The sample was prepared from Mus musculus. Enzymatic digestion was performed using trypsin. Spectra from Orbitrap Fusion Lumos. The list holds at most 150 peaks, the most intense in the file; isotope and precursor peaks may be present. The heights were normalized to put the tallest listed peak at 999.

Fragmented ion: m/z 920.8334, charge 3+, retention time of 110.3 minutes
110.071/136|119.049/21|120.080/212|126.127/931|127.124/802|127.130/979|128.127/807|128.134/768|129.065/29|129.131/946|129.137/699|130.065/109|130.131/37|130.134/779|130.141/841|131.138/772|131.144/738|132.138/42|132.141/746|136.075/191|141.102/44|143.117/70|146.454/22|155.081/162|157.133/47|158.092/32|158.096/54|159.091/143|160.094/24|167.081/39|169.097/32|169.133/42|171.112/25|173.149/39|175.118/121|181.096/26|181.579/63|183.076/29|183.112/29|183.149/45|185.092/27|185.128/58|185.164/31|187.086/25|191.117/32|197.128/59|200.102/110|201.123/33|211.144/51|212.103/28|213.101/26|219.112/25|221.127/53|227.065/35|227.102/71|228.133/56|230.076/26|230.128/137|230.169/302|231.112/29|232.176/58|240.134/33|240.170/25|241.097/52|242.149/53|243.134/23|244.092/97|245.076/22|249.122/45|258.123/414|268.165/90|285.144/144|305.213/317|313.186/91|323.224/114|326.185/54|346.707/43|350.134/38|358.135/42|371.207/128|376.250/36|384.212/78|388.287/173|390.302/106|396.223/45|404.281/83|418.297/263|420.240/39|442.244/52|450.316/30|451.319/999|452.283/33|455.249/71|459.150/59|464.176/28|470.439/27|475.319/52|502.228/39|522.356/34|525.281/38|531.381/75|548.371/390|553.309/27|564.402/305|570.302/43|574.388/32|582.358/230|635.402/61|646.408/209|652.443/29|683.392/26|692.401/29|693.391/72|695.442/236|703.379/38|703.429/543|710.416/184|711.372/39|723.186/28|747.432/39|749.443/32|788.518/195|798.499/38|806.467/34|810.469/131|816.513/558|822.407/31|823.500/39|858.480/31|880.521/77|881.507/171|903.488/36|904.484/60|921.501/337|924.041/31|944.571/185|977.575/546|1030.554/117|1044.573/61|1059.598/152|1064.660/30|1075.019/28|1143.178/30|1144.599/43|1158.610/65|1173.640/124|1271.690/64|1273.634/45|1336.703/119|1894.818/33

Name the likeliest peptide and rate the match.
[TMTpro]-LLDGIQDNYTFAQPGIQMK[TMTpro] - 99%

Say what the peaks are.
[(120.080, "imm(F)"), (126.127, "reporter ion"), (127.124, "reporter ion"), (127.130, "reporter ion"), (128.127, "reporter ion"), (128.134, "reporter ion"), (129.131, "reporter ion"), (129.137, "reporter ion"), (130.131, "reporter ion"), (130.134, "reporter ion"), (130.141, "reporter ion"), (131.138, "reporter ion"), (131.144, "reporter ion"), (132.138, "reporter ion"), (132.141, "reporter ion"), (136.075, "imm(Y)"), (143.117, "internal-GI-CO"), (155.081, "internal-PG"), (171.112, "internal-GI"), (191.117, "internal-FA-CO"), (200.102, "internal-AQ"), (219.112, "internal-FA"), (221.127, "internal-TF-CO"), (230.076, "internal-DN"), (231.112, "internal-TF-H2O"), (242.149, "internal-IQ"), (244.092, "internal-QD"), (249.122, "internal-TF"), (268.165, "internal-PGI"), (305.213, "cleaved tag"), (358.135, "internal-QDN"), (390.302, "a1"), (396.223, "internal-QPGI"), (418.297, "b1"), (451.319, "y1"), (531.381, "b2"), (582.358, "y2"), (646.408, "b3"), (693.391, "y3-NH3"), (703.429, "b4"), (710.416, "y3"), (788.518, "a5"), (798.499, "b5-H2O"), (806.467, "y4-NH3"), (816.513, "b5"), (823.500, "y4"), (880.521, "y5"), (944.571, "b6"), (977.575, "y6"), (1059.598, "b7"), (1173.640, "b8"), (1336.703, "b9")]

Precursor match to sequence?
The m/z should be 920.8344 in theory, so the error is -1.1 ppm.

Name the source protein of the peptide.
TBC1 domain family member 22A (Tbc1d22a, Q8R5A6), residues 369 to 387.